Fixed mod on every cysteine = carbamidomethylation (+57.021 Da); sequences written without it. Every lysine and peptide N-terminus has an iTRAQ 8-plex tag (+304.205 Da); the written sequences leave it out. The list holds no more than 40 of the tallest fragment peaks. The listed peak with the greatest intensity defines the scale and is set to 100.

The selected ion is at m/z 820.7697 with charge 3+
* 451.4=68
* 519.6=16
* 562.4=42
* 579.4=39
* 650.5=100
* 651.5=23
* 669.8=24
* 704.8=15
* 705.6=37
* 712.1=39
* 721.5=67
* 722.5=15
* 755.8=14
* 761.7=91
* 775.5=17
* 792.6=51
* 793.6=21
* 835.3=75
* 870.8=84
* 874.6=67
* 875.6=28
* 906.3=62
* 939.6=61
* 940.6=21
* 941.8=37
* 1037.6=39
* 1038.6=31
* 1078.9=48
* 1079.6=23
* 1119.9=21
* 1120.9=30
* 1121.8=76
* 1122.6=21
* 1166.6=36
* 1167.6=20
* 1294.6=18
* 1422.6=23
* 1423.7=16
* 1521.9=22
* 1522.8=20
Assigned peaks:
  451.4 y(1) +K
  579.4 y(2) +Q
  650.5 y(3) +A
  721.5 y(4) +A
  792.6 y(5) +A
  939.6 y(6) +M[Oxidation]
  1038.6 y(7) +V
  775.5 b(4)
  874.6 b(5) +V
  1037.6 b(6) +Y
  712.1 b(9)(2+) +EQQ
  1521.9 b(10) +V
  761.7 b(10)(2+)
  835.3 b(11)(2+) +M[Oxidation]
  870.8 b(12)(2+) +A
  906.3 b(13)(2+) +A
  941.8 b(14)(2+) +A
  519.6 b(6)(2+) or y(7)(2+)
  1166.6 b(7) or y(8)
  1294.6 b(8) or y(9)
  651.5 y(3) iso1
  722.5 y(4) iso1
  793.6 y(5) iso1
  875.6 b(5) iso1
  940.6 y(6) iso1
  1522.8 b(10) iso1
Match: QNLDVYEQQVM[Oxidation]AAAQK
Posterior probability: 0.99
Mass error: -2.7 ppm
Share of listed intensity explained: 74%
Bonds covered: 10 of 15
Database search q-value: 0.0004
Observed mass: 2459.287 Da
Order taken from the database: Q1-D4, E7-Q9

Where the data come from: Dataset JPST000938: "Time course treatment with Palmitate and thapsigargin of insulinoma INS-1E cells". Derived from Rattus rattus. The sample: material: INS-1E insulinoma cells; strain: INS-1E. Proteins were subjected to digestion with trypsin. How were the spectra acquired? On LTQ Orbitrap Velos, using CID. Fragment masses are of low resolution, good to about 0.5 m/z.